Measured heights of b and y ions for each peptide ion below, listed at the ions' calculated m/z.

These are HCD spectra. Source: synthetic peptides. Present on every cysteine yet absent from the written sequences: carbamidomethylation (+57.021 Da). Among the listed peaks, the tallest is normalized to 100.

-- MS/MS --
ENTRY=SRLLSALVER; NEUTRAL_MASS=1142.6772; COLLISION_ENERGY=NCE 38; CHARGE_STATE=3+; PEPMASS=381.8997
| MZ | abundance | Ion |
| ---: | ---: | ---: |
| 175.119 | 87 | y1 |
| 202.119 | 4 | y3^2 |
| 244.140 | 40 | b2 |
| 258.661 | 1 | y4^2 |
| 279.174 | 2 | b5^2 |
| 304.162 | 46 | y2 |
| 357.224 | 26 | b3 |
| 403.230 | 100 | y3 |
| 470.309 | 19 | b4 |
| 516.314 | 43 | y4 |
| 557.341 | 31 | b5 |
| 587.351 | 13 | y5 |
| 628.378 | 29 | b6 |
| 674.383 | 5 | y6 |
| 741.462 | 3 | b7 |

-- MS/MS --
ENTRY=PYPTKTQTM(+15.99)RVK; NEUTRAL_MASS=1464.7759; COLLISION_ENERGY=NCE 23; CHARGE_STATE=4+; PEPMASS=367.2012
| MZ | abundance | Ion |
| ---: | ---: | ---: |
| 147.113 | 2 | y1 |
| 261.123 | 13 | b2 |
| 389.716 | 2 | y6^2 |
| 402.561 | 100 | y10^3 |
| 440.239 | 9 | y7^2 |
| 440.564 | 1 | b11^3 |
| 456.915 | 12 | y11^3 |
| 504.287 | 4 | y8^2 |
| 554.811 | 17 | y9^2 |
| 603.337 | 8 | y10^2 |

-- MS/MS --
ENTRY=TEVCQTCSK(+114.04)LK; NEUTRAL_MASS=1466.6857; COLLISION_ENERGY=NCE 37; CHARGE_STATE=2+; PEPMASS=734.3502
| MZ | abundance | Ion |
| ---: | ---: | ---: |
| 147.113 | 10 | y1 |
| 231.098 | 100 | b2 |
| 260.197 | 9 | y2 |
| 330.166 | 12 | b3 |
| 490.197 | 9 | b4 |
| 502.335 | 16 | y3 |
| 569.771 | 6 | y8^2 |
| 589.367 | 20 | y4 |
| 749.397 | 26 | y5 |
| 850.445 | 40 | y6 |
| 978.504 | 18 | y7 |
| 1138.534 | 23 | y8 |
| 1237.603 | 10 | y9 |

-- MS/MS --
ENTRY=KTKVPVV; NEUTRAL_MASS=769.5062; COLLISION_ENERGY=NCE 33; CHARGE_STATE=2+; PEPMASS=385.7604
| MZ | abundance | Ion |
| ---: | ---: | ---: |
| 118.086 | 47 | y1 |
| 217.155 | 17 | y2 |
| 230.150 | 22 | b2 |
| 277.687 | 93 | b5^2 |
| 314.207 | 100 | y3 |
| 327.221 | 47 | b6^2 |
| 358.245 | 17 | b3 |
| 413.276 | 12 | y4 |
| 457.313 | 47 | b4 |
| 541.371 | 8 | y5 |
| 554.366 | 14 | b5 |
| 642.419 | 24 | y6 |
| 653.434 | 22 | b6 |

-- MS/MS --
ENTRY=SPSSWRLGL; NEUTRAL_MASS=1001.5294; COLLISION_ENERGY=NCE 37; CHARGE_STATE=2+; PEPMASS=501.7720
| MZ | abundance | Ion |
| ---: | ---: | ---: |
| 132.102 | 8 | y1 |
| 185.092 | 23 | b2 |
| 189.123 | 4 | y2 |
| 272.124 | 4 | b3 |
| 302.207 | 1 | y3 |
| 458.309 | 8 | y4 |
| 644.388 | 21 | y5 |
| 701.337 | 1 | b6 |
| 731.420 | 41 | y6 |
| 818.452 | 100 | y7 |
| 915.505 | 6 | y8 |

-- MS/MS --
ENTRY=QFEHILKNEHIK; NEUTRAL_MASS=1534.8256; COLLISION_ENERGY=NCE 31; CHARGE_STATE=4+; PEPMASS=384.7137
| MZ | abundance | Ion |
| ---: | ---: | ---: |
| 147.113 | 100 | y1 |
| 199.132 | 13 | y3^2 |
| 260.197 | 56 | y2 |
| 276.134 | 2 | b2 |
| 294.512 | 4 | y7^3 |
| 320.674 | 12 | y5^2 |
| 332.206 | 6 | y8^3 |
| 377.893 | 56 | y9^3 |
| 384.722 | 67 | y6^2 |
| 397.256 | 40 | y3 |
| 420.907 | 13 | y10^3 |
| 426.219 | 4 | b10^3 |
| 441.264 | 67 | y7^2 |
| 463.914 | 10 | b11^3 |
| 469.930 | 15 | y11^3 |
| 497.806 | 27 | y8^2 |
| 526.298 | 29 | y4 |
| 566.335 | 19 | y9^2 |
| 640.341 | 96 | y5 |
| 768.436 | 38 | y6 |
| 881.520 | 19 | y7 |
| 994.604 | 4 | y8 |

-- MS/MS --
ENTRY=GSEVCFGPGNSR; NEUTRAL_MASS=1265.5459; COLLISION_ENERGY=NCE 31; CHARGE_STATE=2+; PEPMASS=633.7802
| MZ | abundance | Ion |
| ---: | ---: | ---: |
| 145.061 | 9 | b2 |
| 175.119 | 15 | y1 |
| 262.151 | 8 | y2 |
| 274.103 | 33 | b3 |
| 373.172 | 14 | b4 |
| 376.194 | 3 | y3 |
| 433.215 | 2 | y4 |
| 447.698 | 7 | y8^2 |
| 530.268 | 37 | y5 |
| 587.290 | 88 | y6 |
| 680.271 | 3 | b6 |
| 734.358 | 71 | y7 |
| 894.389 | 100 | y8 |
| 993.457 | 21 | y9 |
| 1122.500 | 2 | y10 |